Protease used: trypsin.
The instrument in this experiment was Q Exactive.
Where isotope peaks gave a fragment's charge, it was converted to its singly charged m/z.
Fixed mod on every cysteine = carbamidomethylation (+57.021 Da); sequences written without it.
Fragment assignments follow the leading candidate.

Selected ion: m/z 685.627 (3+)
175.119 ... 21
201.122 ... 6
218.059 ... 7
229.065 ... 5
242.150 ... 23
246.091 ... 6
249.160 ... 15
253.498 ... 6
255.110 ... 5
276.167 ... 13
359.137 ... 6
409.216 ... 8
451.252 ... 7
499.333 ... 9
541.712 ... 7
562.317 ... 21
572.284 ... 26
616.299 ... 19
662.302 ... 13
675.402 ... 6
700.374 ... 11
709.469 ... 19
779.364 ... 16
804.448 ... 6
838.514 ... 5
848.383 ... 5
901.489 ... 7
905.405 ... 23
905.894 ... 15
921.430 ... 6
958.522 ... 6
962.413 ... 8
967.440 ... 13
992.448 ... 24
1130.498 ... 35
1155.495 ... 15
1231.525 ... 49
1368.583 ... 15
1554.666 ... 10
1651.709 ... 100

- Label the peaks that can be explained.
  y1 +R (175.119); y3 +YA (409.216); y4 +Y (572.284); y5 +K (700.374); y10 (1231.525); y11 +H (1368.583); y12 +W (1554.666); y13 +P (1651.709); y15(2+) +GT (905.405); y16(2+) +N (962.413); b2 +MN (246.091); b2-17 (229.065)

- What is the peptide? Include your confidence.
  MNGTPWHGEDDDKYYAR, 99%